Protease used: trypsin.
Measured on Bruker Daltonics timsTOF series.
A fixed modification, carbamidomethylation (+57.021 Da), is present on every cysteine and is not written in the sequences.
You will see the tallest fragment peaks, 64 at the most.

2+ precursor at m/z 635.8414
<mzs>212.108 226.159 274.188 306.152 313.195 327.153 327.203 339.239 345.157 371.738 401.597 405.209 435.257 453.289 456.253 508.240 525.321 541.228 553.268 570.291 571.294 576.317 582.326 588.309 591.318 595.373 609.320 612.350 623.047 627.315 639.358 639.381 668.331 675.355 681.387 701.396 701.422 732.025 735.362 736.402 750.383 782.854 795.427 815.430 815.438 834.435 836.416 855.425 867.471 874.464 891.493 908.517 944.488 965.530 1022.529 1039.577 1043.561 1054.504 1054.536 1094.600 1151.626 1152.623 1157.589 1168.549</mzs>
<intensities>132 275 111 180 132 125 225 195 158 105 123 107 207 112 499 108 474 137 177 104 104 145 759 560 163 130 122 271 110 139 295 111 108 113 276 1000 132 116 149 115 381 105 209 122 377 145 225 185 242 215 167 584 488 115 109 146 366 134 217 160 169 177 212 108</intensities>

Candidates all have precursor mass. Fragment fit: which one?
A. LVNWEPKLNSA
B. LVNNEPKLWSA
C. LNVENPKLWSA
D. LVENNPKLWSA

The answer is LNVENPKLWSA, option C. A count of matched b and y ions gives 6 for A, 9 for B, 12 for C and 9 for D.

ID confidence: 0.99
Assigned peaks: b3 (327.203), internal-PKL (339.239), y3-H2O (345.157), b4 (456.253), internal-PKLW (525.321), b5-NH3 (553.268), b5 (570.291), b10++ (591.318), internal-PKLWS (612.350), y6 (701.396), b7 (795.427), y7 (815.438), b8-NH3 (891.493), b8 (908.517), y8 (944.488), y9 (1043.561), b9 (1094.600), y10 (1157.589)